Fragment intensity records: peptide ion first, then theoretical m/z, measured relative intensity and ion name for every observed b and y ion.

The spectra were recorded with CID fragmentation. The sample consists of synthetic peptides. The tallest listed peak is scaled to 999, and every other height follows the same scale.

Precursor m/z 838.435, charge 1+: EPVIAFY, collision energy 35
326.171	22 "b(3)"
329.150	56 "y(2)"
400.187	11 "y(3)"
439.255	90 "b(4)"
510.292	270 "b(5)"
513.271	90 "y(4)"
612.339	67 "y(5)"
657.361	999 "b(6)"

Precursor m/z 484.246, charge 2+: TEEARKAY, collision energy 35
182.081	320 "y(1)"
231.098	420 "b(2)"
253.118	130 "y(2)"
269.161	10 "y(4)++"
294.143	10 "b(5)++"
304.679	30 "y(5)++"
358.190	100 "b(6)++"
360.140	270 "b(3)"
369.201	569 "y(6)++"
381.213	70 "y(3)"
393.709	999 "b(7)++"
431.177	40 "b(4)"
433.722	250 "y(7)++"
537.314	70 "y(4)"
587.278	70 "b(5)"
608.352	300 "y(5)"
715.373	270 "b(6)"
737.394	769 "y(6)"
786.410	190 "b(7)"
866.437	40 "y(7)"

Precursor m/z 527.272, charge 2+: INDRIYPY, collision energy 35
182.081	20 "y(1)"
279.134	819 "y(2)"
436.735	210 "b(7)++"
442.197	110 "y(3)"
499.262	30 "b(4)"
612.346	110 "b(5)"
775.410	999 "b(6)"
826.409	40 "y(6)"
872.462	10 "b(7)"
940.452	10 "y(7)"

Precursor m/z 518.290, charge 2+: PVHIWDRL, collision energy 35
197.128	20 "b(2)"
288.203	100 "y(2)"
334.187	120 "b(3)"
374.692	50 "b(6)++"
403.230	80 "y(3)"
420.230	999 "y(6)++"
447.271	190 "b(4)"
452.743	390 "b(7)++"
469.764	140 "y(7)++"
589.309	340 "y(4)"
633.351	50 "b(5)"
702.393	310 "y(5)"
748.378	70 "b(6)"
839.452	210 "y(6)"
904.479	70 "b(7)"
938.521	40 "y(7)"

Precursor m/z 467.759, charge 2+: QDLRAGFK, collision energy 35
147.113	50 "y(1)"
244.093	70 "b(2)"
294.181	40 "y(2)"
346.216	999 "y(6)++"
351.203	30 "y(3)"
394.706	20 "b(7)++"
403.730	160 "y(7)++"
422.240	90 "y(4)"
513.278	70 "b(4)"
578.341	80 "y(5)"
584.315	30 "b(5)"
641.337	80 "b(6)"
691.425	80 "y(6)"
788.405	300 "b(7)"
806.452	110 "y(7)"

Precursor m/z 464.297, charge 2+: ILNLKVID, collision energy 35
134.045	30 "y(1)"
227.175	330 "b(2)"
247.129	60 "y(2)"
341.218	110 "b(3)"
351.213	20 "y(6)++"
397.779	130 "b(7)++"
407.755	30 "y(7)++"
454.302	90 "b(4)"
474.292	90 "y(4)"
582.397	20 "b(5)"
587.376	120 "y(5)"
681.466	190 "b(6)"
701.419	999 "y(6)"
794.550	320 "b(7)"
814.503	70 "y(7)"

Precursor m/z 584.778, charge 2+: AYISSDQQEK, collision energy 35
235.108	370 "b(2)"
276.155	20 "y(2)"
348.192	230 "b(3)"
404.214	40 "y(3)"
435.224	110 "b(4)"
467.727	360 "y(8)++"
522.256	30 "b(5)"
532.273	60 "y(4)"
549.259	50 "y(9)++"
637.283	40 "b(6)"
647.299	140 "y(5)"
734.332	310 "y(6)"
765.341	30 "b(7)"
821.364	999 "y(7)"
893.400	30 "b(8)"
934.448	420 "y(8)"
1022.443	70 "b(9)"

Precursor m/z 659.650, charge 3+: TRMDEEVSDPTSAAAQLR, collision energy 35
195.102	13 "b(3)++"
244.153	27 "y(4)++"
258.156	54 "b(2)"
288.203	162 "y(2)"
315.190	54 "y(6)++"
317.137	40 "b(5)++"
358.706	81 "y(7)++"
381.658	27 "b(6)++"
409.230	27 "y(8)++"
416.262	257 "y(3)"
431.192	230 "b(7)++"
457.756	999 "y(9)++"
474.708	122 "b(8)++"
487.299	459 "y(4)"
504.223	81 "b(4)"
515.270	122 "y(10)++"
532.222	554 "b(9)++"
558.336	661 "y(5)"
580.748	54 "b(10)++"
608.320	122 "y(12)++"
629.373	324 "y(6)"
631.272	324 "b(11)++"
633.266	203 "b(5)"
672.841	40 "y(13)++"
674.788	243 "b(12)++"
710.306	580 "b(13)++"
716.405	351 "y(7)"
737.363	243 "y(14)++"
745.825	486 "b(14)++"
762.309	203 "b(6)"
781.344	270 "b(15)++"
794.876	40 "y(15)++"
817.453	108 "y(8)"
845.373	216 "b(16)++"
860.396	135 "y(16)++"
861.377	270 "b(7)"
901.915	405 "b(17)++"
914.505	338 "y(9)"
938.447	54 "y(17)++"
948.409	122 "b(8)"
1029.532	54 "y(10)"
1063.436	661 "b(9)"
1116.564	67 "y(11)"
1261.536	27 "b(11)"

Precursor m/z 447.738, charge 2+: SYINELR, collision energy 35
175.119	30 "y(1)"
251.103	480 "b(2)"
288.203	90 "y(2)"
322.690	80 "y(5)++"
364.187	160 "b(3)"
404.222	50 "y(6)++"
417.246	60 "y(3)"
478.230	20 "b(4)"
531.289	460 "y(4)"
607.272	40 "b(5)"
644.373	999 "y(5)"
720.356	20 "b(6)"

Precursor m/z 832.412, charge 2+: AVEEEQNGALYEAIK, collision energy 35
260.197	80 "y(2)"
300.155	50 "b(3)"
331.234	270 "y(3)"
429.198	120 "b(4)"
460.277	719 "y(4)"
553.796	30 "y(10)++"
558.241	300 "b(5)"
618.317	50 "y(11)++"
623.340	999 "y(5)"
682.838	60 "y(12)++"
686.299	300 "b(6)"
736.424	809 "y(6)"
747.360	619 "y(13)++"
796.894	40 "y(14)++"
800.342	549 "b(7)"
807.461	250 "y(7)"
857.364	100 "b(8)"
864.483	999 "y(8)"
928.401	290 "b(9)"
978.525	829 "y(9)"
1041.485	440 "b(10)"
1106.584	699 "y(10)"
1204.548	410 "b(11)"
1235.627	400 "y(11)"
1333.591	300 "b(12)"
1364.669	260 "y(12)"
1404.628	180 "b(13)"
1493.712	80 "y(13)"
1517.712	569 "b(14)"